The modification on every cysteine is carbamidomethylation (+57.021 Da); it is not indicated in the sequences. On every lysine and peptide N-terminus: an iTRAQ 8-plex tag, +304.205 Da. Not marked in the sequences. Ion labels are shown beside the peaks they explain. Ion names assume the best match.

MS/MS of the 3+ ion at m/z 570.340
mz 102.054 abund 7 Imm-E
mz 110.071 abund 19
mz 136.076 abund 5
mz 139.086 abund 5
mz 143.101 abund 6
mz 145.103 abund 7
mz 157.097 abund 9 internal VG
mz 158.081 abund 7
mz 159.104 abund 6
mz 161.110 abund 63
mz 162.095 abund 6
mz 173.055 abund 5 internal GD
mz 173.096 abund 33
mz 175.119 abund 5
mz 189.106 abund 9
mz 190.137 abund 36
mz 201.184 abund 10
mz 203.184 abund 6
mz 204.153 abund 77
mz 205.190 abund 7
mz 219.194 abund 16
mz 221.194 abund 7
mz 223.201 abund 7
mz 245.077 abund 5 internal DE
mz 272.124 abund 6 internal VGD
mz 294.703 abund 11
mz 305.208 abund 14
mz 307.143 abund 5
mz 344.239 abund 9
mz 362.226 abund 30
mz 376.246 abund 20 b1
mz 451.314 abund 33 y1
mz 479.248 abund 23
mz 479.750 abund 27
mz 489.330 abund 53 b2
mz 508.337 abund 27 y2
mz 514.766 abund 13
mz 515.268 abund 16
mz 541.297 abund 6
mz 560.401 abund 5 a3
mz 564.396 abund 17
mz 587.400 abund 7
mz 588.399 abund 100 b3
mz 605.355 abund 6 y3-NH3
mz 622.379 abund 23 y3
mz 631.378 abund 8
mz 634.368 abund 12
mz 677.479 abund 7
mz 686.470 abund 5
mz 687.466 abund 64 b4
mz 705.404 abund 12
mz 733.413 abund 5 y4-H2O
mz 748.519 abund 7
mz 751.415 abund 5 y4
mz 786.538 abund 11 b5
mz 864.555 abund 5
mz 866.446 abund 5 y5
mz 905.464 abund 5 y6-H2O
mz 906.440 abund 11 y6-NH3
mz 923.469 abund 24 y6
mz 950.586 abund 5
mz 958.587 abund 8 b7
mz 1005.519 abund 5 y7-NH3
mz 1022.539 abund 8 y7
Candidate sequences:
1. AIVVVGDENGK | confident
Molecular formula: C61[13C]14H129N19[15N]2O23 | Calculated mass: 1707.9981 Da | Explained intensity: 44% | Bonds covered: 10 of 10 | Source protein: Small ribosomal subunit protein uS5c (rps5, A0T0J5) | Position in protein: 50-60 | Measured neutral mass: 1707.998 Da

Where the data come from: The analysed material came from Phaeodactylum tricornutum. Sample details: material: cells. Protease used: trypsin. The instrument was LTQ Orbitrap Velos.